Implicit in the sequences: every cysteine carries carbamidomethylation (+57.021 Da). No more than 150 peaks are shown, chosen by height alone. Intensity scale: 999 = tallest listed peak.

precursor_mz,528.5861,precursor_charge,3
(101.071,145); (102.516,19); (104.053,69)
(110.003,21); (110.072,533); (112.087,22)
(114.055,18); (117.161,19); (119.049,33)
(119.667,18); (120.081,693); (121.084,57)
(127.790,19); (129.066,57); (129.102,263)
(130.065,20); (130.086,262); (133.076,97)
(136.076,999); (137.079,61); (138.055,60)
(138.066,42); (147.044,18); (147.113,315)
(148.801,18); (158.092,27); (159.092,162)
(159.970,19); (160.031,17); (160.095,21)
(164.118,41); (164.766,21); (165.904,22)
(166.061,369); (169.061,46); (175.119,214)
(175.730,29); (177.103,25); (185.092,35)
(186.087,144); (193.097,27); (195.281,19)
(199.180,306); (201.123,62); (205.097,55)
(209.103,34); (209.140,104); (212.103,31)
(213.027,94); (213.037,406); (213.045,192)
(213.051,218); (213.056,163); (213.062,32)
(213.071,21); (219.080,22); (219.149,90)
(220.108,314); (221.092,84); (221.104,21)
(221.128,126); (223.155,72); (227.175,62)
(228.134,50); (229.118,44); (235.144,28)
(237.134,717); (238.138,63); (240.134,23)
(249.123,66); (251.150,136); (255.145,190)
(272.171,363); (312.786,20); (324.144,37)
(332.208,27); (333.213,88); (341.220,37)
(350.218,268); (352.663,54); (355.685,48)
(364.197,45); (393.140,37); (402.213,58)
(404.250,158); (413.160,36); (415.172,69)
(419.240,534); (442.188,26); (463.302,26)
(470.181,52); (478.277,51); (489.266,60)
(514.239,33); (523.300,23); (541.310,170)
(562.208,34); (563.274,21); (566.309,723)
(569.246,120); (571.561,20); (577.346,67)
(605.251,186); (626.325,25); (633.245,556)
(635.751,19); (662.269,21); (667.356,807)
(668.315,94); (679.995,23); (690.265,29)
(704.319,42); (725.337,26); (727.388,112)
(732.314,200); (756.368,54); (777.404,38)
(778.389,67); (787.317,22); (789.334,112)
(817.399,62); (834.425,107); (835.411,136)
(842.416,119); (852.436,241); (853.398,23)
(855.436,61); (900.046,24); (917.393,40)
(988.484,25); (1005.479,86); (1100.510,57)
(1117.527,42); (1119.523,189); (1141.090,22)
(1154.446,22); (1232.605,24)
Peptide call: AM[Oxidation]HGGYVGQTFFPR (confidence 99%)
Molecular formula: C72H102N20O19S
Calculated mass: 1582.7351 Da
Bond coverage: 11 of 13
Source protein: NEDD8-conjugating enzyme Ubc12 (LOC104221151, A0A1U7W874)
Position in protein: 168-181
Neutral mass: 1582.736 Da
Ions assigned: 136.076 -> imm(Y); 667.356 -> y5+; 566.309 -> y4+; 120.081 -> imm(F); 633.245 -> b6+; 419.240 -> y3+; 110.072 -> imm(H); 272.171 -> y2+; 852.436 -> y7+; 175.119 -> y1+; 732.314 -> b7+; 255.145 -> y2-NH3+; 605.251 -> a6+; 101.071 -> imm(Q); 186.087 -> int GQ; 835.411 -> y7-NH3+; 221.128 -> int TF-CO; 569.246 -> b6-CH4SO+; 789.334 -> b8+; 834.425 -> y7-H2O+; 668.315 -> b7-CH4SO+; 221.092 -> int GY; 415.172 -> int HGGY; 104.053 -> imm(M); 778.389 -> y6-NH3+; 249.123 -> int TF; 137.079 -> imm(Y) isotope; 402.213 -> y3-NH3+; 121.084 -> imm(F) isotope; 470.181 -> b5+; 704.319 -> a7+; 917.393 -> b9+; 777.404 -> y6-H2O+; 413.160 -> b4+; 158.092 -> y1-NH3+; 193.097 -> int GY-CO; 725.337 -> b8-CH4SO+; 442.188 -> a5+; 853.398 -> b9-CH4SO+; 219.080 -> b2+; 112.087 -> imm(R-NH3)

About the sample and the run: Material from Nicotiana benthamiana was analysed. The sample: material: leaf; extract: streptavidin-enriched biotinylated proteins; treatment: biotin labelling; method: Q Exactive HF, top7; pooled peak list. Enzymatic digestion was performed using trypsin. The peak lists were processed by MaxQuant, which moves fragments of known charge to their 1+ m/z.